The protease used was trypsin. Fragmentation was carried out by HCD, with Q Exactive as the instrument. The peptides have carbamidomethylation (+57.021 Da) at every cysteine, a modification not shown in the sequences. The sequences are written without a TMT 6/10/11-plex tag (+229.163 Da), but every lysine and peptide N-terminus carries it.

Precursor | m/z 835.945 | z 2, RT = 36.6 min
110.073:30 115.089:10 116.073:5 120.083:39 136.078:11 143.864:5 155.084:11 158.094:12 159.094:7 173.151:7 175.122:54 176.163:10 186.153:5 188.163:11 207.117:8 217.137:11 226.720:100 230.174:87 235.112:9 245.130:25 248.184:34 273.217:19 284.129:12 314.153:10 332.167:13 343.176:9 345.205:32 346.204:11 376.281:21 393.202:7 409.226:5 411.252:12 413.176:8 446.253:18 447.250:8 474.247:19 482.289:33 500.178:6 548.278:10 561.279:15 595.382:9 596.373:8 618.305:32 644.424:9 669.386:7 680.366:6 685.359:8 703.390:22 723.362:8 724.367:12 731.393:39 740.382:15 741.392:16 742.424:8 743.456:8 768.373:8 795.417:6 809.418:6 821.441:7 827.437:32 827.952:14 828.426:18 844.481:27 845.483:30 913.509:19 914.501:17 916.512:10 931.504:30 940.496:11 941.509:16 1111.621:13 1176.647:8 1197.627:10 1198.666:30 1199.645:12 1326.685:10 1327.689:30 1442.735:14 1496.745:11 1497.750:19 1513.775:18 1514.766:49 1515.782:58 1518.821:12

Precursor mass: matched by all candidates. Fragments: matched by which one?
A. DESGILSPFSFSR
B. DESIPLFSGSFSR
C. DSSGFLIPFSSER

Option A: DESGILSPFSFSR. Counting the matched b and y ions gives 15 for A, 8 for B and 6 for C.

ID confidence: near certain
Ions assigned:
imm(F)	120.083
y1-NH3	158.094
y1	175.122
intact tag	230.174
y2-NH3	245.130
internal SPF-H2O	314.153
internal SPF	332.167
b1	345.205
b1 isotope	346.204
y3	409.226
a2	446.253
a2 isotope	447.250
b2	474.247
b3	561.279
b4	618.305
a5	703.390
y6-NH3	723.362
b5	731.393
y6	740.382
y7-H2O	809.418
y7	827.437
b6	844.481
b7-H2O	913.509
b7-H2O isotope	914.501
b7	931.504
y8	940.496
y11	1197.627
y12	1326.685
b12	1496.745
b12 isotope	1497.750